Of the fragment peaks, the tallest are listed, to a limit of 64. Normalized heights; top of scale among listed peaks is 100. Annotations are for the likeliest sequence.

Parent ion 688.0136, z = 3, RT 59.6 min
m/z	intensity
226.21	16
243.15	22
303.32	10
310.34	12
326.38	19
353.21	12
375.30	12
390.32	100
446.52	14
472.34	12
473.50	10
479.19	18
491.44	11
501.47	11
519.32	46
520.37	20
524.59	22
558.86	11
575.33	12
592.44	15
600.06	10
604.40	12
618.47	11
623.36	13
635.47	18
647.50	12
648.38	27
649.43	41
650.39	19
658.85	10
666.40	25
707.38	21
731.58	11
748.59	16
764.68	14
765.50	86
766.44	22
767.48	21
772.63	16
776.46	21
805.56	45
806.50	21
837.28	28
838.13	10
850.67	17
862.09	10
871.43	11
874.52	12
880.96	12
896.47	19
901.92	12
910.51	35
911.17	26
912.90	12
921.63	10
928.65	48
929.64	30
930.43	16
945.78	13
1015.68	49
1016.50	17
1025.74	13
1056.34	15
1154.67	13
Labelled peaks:
- b2-NH3, 226.21
- b2, 243.15
- y2, 303.32
- y3, 390.32
- y4, 519.32
- y4 13C, 520.37
- b10^2+, 524.59
- b11-H2O^2+, 558.86
- b6, 623.36
- y5-H2O, 648.38
- b12^2+, 649.43
- y5, 666.40
- y6, 765.50
- y6 13C, 766.44
- b14^2+, 772.63
- a8, 805.56
- b15^2+, 837.28
- y15^2+, 862.09
- y16^2+, 910.51
- y7, 928.65
- y7 13C, 929.64
- y8, 1015.68
- y8 13C, 1016.50
Sequence: NKPPDAPIDVSYVFESQR - 99%
Modifications: none; Chemical formula: C92H140N24O30; Cleavages seen: 10 of 17; From protein: A-kinase anchoring protein 14 (AKAP14, A0A5G2R0D3); Observed mass: 2061.019 Da

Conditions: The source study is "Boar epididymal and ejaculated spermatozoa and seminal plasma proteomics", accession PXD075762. Source species: Sus scrofa domesticus. Experimental condition: strain: Pietrain; material: epididymal spermatozoa; health: mature fertile; fraction: gel band 14; extract: SDS extraction, SDS-PAGE in-gel tryptic digest. Digestion enzyme: trypsin. Setup: LTQ Orbitrap Velos, CID. Expect fragment mass errors of up to 0.5 m/z.